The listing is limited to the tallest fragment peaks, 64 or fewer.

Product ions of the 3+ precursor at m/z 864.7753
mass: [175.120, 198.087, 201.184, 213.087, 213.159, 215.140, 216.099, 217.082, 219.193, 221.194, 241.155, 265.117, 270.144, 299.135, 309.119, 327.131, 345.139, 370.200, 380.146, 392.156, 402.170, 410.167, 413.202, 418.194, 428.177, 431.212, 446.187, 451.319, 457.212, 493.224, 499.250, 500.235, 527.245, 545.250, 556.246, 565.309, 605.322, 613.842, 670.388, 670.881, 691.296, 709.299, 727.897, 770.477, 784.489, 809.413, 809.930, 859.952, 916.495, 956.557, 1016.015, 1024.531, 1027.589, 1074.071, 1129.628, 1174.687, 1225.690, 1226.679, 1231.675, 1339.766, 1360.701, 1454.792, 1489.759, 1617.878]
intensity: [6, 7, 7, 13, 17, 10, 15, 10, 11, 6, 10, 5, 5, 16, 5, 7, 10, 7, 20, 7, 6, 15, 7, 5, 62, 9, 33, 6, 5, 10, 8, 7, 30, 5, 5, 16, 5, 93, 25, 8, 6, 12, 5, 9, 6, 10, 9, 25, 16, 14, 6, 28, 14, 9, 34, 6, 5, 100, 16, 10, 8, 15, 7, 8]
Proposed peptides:
1. (+42.01)-STNTVSEITYDLPPFDK(+304.21)YR: 99%
Calculated mass: 2591.3062 Da
Error: -0.8 ppm
Matched intensity: 70%
Bonds covered: 11 of 18
Protein match: Uncharacterized protein (PTTT1_LOCUS12605, A0A8J9X0Q2)
Precursor neutral mass: 2591.304 Da
Order not fixed by the main ion series: S1-N3, S6-E7, T9-Y10, P14-D16, K17-Y18
Peak annotations: 175.120 y1, 198.087 int(TN-H2O), 213.087 b2-H2O, 215.140 int(IT), 216.099 int(TN), 217.082 int(SE), 265.117 int(TY), 327.131 b3-H2O, 345.139 b3, 380.146 int(TYD), 418.194 a4, 428.177 b4-H2O, 431.212 int(SEIT), 446.187 b4, 493.224 int(ITYD), 527.245 b5-H2O, 545.250 b5, 565.309 y6(2+), 605.322 y7-NH3(2+), 613.842 y7(2+), 670.388 y8(2+), 727.897 y9(2+), 770.477 y3, 859.952 y11(2+), 916.495 y12(2+), 1016.015 y14-NH3(2+), 1024.531 y14(2+), 1074.071 y15(2+), 1129.628 y6, 1226.679 y7, 1339.766 y8, 1454.792 y9

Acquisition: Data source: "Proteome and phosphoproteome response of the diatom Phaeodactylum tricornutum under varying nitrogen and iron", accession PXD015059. The sample originates from Phaeodactylum tricornutum. Sample conditions: material: cells. Proteolysis was carried out with trypsin. The instrument used was LTQ Orbitrap Velos.